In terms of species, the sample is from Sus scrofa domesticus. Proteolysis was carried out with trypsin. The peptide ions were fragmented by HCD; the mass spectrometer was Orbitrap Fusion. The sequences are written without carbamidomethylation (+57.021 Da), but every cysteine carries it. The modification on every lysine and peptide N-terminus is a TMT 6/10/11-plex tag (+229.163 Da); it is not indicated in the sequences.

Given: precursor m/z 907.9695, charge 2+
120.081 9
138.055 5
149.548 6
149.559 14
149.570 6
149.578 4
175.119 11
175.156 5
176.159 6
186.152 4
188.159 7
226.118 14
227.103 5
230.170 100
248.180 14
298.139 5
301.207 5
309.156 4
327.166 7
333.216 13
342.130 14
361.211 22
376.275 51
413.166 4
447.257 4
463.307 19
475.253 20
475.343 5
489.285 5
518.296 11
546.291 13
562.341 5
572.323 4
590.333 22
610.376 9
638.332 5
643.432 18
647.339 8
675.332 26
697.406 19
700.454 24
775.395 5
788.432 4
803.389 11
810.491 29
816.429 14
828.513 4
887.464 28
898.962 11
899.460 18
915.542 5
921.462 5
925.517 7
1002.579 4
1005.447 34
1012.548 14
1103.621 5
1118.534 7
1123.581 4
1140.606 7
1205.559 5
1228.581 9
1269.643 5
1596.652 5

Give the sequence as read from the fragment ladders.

Precursor (2+) at m/z 907.9695: neutral mass 1813.924 Da.

y series, read from the C-terminus, beginning at water plus a proton (19.018):
y1 376.275: +357.257 = K(+229.16)
y2 463.307: +87.032 = S
y3 610.376: +147.069 = F
y4 697.406: +87.030 = S
y5 810.491: +113.085 = L/I
y6 925.517: +115.026 = D
y7 1012.548: +87.031 = S
y8 1140.606: +128.058 = Q
y9 1269.643: +129.037 = E
From the last y ion to the whole peptide (MH+): 545.29 = maybe C(+57.02) + R, after taking off the terminal +229.16; order not shown

b series, read from the N-terminus, starting from a proton (1.007):
b1 361.211: +360.204 = M with the terminal +229.16
b2 475.253: +114.042 = N
b3 546.291: +71.038 = A
b4 675.332: +129.041 = E
b5 803.389: +128.057 = Q
b7 1005.447: +202.058 = maybe A + M, or D + S; order not shown
b8 1118.534: +113.087 = L/I
b9 1205.559: +87.025 = S
From the last b ion to the whole peptide (MH+ - H2O): 591.36 = an unread stretch

Peptide match MNAEQSDLSFSK; calc. mass 1813.929 Da. The ladders do not distinguish L from I.

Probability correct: 99%
Fragment assignments:
mz,ion
120.081,imm. F
230.170,intact tag
333.216,a1
361.211,b1
376.275,y1
447.257,a2
463.307,y2
475.253,b2
518.296,a3
546.291,b3
610.376,y3
647.339,a4
675.332,b4
697.406,y4
775.395,a5
803.389,b5
810.491,y5
898.962,p-H2O++
899.460,p-NH3++
925.517,y6
1005.447,b7
1012.548,y7
1118.534,b8
1123.581,y8-NH3
1140.606,y8
1205.559,b9
1269.643,y9